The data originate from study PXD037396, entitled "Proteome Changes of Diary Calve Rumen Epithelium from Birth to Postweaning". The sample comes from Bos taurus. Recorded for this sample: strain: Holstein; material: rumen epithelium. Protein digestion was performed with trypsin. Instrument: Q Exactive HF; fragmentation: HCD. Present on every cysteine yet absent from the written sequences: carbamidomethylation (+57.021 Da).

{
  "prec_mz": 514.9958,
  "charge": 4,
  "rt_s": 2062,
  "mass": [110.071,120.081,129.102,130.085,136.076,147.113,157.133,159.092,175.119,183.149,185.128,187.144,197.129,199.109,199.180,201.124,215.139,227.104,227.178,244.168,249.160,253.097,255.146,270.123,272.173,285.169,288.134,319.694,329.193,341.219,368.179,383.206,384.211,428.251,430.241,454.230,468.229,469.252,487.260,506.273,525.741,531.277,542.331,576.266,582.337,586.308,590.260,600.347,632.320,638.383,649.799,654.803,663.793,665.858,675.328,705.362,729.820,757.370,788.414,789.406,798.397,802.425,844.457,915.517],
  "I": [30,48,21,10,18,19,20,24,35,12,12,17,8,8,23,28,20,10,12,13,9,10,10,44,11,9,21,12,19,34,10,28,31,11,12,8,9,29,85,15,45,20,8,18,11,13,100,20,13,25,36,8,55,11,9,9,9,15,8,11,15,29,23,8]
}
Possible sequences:
  AGRPGFPDHDEFMLGTGPR: 0.99
Monoisotopic mass: 2055.9585 Da
Precursor error: -2.1 ppm
Matched intensity: 43%
Bonds covered: 13 of 18
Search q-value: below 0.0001
Order not fixed by the main ion series: A1-R3, P4-F6, P7-D8
Annotation:
  110.071 immonium H
  120.081 immonium F
  175.119 y1
  255.146 y2-NH3
  272.173 y2
  285.169 b3
  329.193 y3
  430.241 y4
  468.229 b9²⁺
  469.252 y5-H2O
  487.260 y5
  525.741 b10²⁺
  582.337 y6-H2O
  586.308 b6
  590.260 b11²⁺
  600.347 y6
  654.803 b12-H2O²⁺
  663.793 b12²⁺
  798.397 b8